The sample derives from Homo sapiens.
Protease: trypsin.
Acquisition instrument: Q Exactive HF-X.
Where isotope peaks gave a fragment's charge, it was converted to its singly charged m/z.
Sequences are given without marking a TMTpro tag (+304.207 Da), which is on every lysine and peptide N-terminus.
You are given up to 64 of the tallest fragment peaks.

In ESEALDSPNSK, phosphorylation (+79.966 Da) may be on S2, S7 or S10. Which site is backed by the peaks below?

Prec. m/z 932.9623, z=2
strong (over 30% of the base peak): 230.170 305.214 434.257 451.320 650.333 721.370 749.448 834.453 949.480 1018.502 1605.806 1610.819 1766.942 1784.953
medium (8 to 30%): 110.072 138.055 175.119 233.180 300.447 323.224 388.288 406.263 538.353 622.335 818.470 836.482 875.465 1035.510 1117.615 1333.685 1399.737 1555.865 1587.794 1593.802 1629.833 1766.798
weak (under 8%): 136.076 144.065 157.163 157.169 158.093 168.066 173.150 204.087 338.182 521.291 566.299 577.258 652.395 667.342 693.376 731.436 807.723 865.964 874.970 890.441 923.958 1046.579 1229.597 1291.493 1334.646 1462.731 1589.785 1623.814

So it is S7: ESEALDS[+79.9663]PNSK. The observation of y2 at 538.353, y3 at 652.395 and y4 at 749.448 is consistent with S7 and inconsistent with S10. ion(s): b3 at 650.333, b4 at 721.370 and b6 at 949.480 | fits: S7 | does not fit: S2.

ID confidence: confident, 99%
Interpreted peaks:
* 749.448 = y4
* 949.480 = b6
* 1018.502 = b7-H3PO4
* 451.320 = y1
* 305.214 = intact tag
* 721.370 = b4
* 650.333 = b3
* 834.453 = b5
* 434.257 = b1
* 538.353 = y2
* 818.470 = y5-H3PO4
* 1117.615 = y8-H3PO4
* 622.335 = a3
* 1333.685 = y10-H3PO4
* 406.263 = a1
* 521.291 = b2
* 1046.579 = y7-H3PO4
* 693.376 = a4
* 652.395 = y3
* 1229.597 = b9-H3PO4
* 731.436 = y4-H2O
* 923.958 = parent-H2O^2